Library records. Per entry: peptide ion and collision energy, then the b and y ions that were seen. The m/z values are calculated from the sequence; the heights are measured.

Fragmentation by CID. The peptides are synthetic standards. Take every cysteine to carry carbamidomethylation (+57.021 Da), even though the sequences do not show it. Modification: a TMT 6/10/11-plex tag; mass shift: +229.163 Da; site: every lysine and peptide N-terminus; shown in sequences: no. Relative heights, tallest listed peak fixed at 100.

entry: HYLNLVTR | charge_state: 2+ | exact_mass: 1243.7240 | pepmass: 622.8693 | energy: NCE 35
# 质荷比 | 相对强度 | 归属
175.119 | 1 | y1
276.167 | 5 | y2
358.227 | 6 | y6++
367.229 | 36 | b1
375.235 | 7 | y3
379.213 | 84 | b4++
435.755 | 42 | b5++
485.290 | 3 | b6++
488.319 | 10 | y4
530.292 | 28 | b2
535.813 | 9 | b7++
602.362 | 30 | y5
643.377 | 14 | b3
715.446 | 40 | y6
757.419 | 32 | b4
870.503 | 29 | b5
878.509 | 100 | y7
969.572 | 34 | b6
1070.620 | 20 | b7

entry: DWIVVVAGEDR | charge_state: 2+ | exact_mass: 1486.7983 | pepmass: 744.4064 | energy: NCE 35
# 质荷比 | 相对强度 | 归属
290.146 | 38 | y2
345.197 | 50 | b1
476.210 | 12 | y4
531.276 | 50 | b2
547.247 | 25 | y5
644.361 | 100 | b3
646.315 | 25 | y6
842.497 | 62 | b5
844.452 | 50 | y8
941.566 | 50 | b6
957.536 | 25 | y9
1012.603 | 38 | b7
1143.616 | 50 | y10
1198.667 | 25 | b9
1313.694 | 50 | b10

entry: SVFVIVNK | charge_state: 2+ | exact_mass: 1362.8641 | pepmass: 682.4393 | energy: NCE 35
# 质荷比 | 相对强度 | 归属
317.202 | 21 | b1
376.276 | 24 | y1
416.271 | 29 | b2
474.808 | 2 | y6++
490.319 | 47 | y2
563.339 | 45 | b3
589.387 | 59 | y3
662.407 | 100 | b4
702.471 | 56 | y4
775.492 | 48 | b5
801.540 | 35 | y5
874.560 | 27 | b6
948.608 | 45 | y6
988.603 | 10 | b7
1047.676 | 14 | y7

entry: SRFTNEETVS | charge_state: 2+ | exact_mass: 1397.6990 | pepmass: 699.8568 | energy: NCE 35
# 质荷比 | 相对强度 | 归属
418.235 | 3 | b5++
473.303 | 2 | b2
482.756 | 20 | b6++
547.277 | 26 | b7++
597.801 | 66 | b8++
620.372 | 2 | b3
647.335 | 100 | b9++
678.294 | 17 | y6
835.462 | 2 | b5
964.505 | 3 | b6
1093.548 | 7 | b7
1194.595 | 8 | b8

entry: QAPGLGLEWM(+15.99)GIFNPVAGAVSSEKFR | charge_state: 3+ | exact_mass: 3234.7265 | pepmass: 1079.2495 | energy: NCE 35
# 质荷比 | 相对强度 | 归属
322.187 | 1 | y2
340.226 | 4 | y3++
358.229 | 21 | b1
404.748 | 1 | y4++
429.266 | 39 | b2
448.264 | 5 | y5++
491.780 | 5 | y6++
526.319 | 1 | b3
541.314 | 3 | y7++
576.832 | 3 | y8++
583.340 | 9 | b4
605.343 | 12 | y9++
640.862 | 14 | y10++
679.445 | 10 | y3
690.396 | 5 | y11++
696.424 | 21 | b5
738.922 | 46 | y12++
753.446 | 17 | b6
795.944 | 25 | y13++
808.488 | 10 | y4
866.530 | 29 | b7
869.478 | 22 | y14++
895.520 | 14 | y5
926.020 | 5 | y15++
954.531 | 16 | y16++
982.552 | 38 | y6
995.572 | 72 | b8
1028.048 | 12 | y17++
1081.620 | 9 | y7
1121.088 | 30 | y18++
1152.657 | 14 | y8
1181.652 | 25 | b9
1185.609 | 6 | y19++
1209.679 | 44 | y9
1242.151 | 4 | y20++
1270.662 | 25 | y21++
1280.716 | 44 | y10
1327.204 | 7 | y22++
1328.687 | 17 | b10
1355.715 | 5 | y23++
1379.784 | 14 | y11
1385.708 | 7 | b11
1404.241 | 100 | y24++
1439.760 | 31 | y25++
1457.781 | 3 | b24++
1476.837 | 68 | y12
1498.793 | 19 | b12
1531.315 | 22 | b25++
1590.880 | 20 | y13
1645.861 | 10 | b13
1737.948 | 16 | y14
1759.904 | 17 | b14
1851.033 | 1 | y15
1856.957 | 1 | b15
1908.054 | 6 | y16
1956.025 | 3 | b16

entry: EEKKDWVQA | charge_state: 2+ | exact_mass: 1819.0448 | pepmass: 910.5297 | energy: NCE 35
# 质荷比 | 相对强度 | 归属
359.213 | 1 | b1
488.255 | 1 | b2
601.889 | 4 | b4++
659.403 | 100 | b5++
666.906 | 4 | y7++
731.427 | 7 | y8++
752.442 | 21 | b6++
801.977 | 33 | b7++
845.513 | 2 | b3
866.006 | 37 | b8++
975.546 | 2 | y6
1317.798 | 4 | b5
1332.804 | 2 | y7